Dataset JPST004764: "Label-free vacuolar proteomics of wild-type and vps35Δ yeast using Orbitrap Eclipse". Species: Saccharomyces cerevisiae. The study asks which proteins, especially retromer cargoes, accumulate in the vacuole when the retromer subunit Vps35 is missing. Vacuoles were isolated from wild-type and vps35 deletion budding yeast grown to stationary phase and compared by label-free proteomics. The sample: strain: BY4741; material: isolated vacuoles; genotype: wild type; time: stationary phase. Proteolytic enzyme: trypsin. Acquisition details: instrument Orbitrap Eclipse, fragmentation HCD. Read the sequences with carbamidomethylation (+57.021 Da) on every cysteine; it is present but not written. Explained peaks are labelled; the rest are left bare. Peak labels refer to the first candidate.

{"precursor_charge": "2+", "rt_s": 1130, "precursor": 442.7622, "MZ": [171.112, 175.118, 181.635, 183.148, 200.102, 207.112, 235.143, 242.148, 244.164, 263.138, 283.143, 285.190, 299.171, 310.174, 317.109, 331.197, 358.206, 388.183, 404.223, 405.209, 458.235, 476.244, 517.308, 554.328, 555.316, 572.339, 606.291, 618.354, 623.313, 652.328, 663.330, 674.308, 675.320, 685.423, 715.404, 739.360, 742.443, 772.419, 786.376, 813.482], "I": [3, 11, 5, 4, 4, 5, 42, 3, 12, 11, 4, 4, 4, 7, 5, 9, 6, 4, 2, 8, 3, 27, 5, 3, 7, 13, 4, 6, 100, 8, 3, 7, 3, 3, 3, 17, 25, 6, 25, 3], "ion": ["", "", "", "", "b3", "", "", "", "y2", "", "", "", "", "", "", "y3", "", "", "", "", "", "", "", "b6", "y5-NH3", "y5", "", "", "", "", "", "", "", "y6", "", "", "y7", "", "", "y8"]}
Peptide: AAGIQLSPK (prob. 0.99)
Elemental formula: C39H69N11O12 | Mass error: -3.2 ppm | Cleavages seen: 6 of 8 | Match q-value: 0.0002 | Termini: one end was not made by the enzyme | Residues the ladder does not order: Q5-L6, P8-K9